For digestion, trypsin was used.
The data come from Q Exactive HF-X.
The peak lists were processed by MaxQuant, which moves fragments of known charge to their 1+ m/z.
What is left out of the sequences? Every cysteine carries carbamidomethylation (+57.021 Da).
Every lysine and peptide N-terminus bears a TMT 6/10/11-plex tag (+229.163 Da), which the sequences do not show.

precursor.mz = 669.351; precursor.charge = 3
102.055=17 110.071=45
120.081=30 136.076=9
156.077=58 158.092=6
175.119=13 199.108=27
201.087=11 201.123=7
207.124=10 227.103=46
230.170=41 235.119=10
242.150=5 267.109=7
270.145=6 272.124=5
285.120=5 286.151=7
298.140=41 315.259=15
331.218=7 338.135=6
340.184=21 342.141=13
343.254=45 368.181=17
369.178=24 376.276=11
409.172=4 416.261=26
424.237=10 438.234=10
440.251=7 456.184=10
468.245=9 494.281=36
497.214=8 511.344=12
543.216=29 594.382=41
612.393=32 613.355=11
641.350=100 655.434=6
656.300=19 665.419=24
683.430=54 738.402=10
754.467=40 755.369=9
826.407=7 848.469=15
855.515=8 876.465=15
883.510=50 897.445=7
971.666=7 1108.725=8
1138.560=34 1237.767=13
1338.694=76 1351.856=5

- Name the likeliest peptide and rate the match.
  LPATAAEPEAAVISNGEH - very high, 99%

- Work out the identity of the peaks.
  156.077 y1
285.120 y2
342.141 y3
456.184 y4
543.216 y5
656.300 y6
755.369 y7
826.407 y8
897.445 y9
343.254 b1
511.344 b3
612.393 b4
683.430 b5
754.467 b6
883.510 b7
267.109 y2-H2O
594.382 b4-H2O
665.419 b5-H2O
315.259 a1
655.434 a5
855.515 a7
199.108 internal EP-CO
201.087 internal AE
201.123 internal IS
227.103 internal EP
242.150 internal AAV
270.145 internal PAT
272.124 internal AAE
298.140 internal AEP
369.178 internal AAEP
468.245 internal PEAAV
102.055 Imm-E
110.071 Imm-H
230.170 whole tag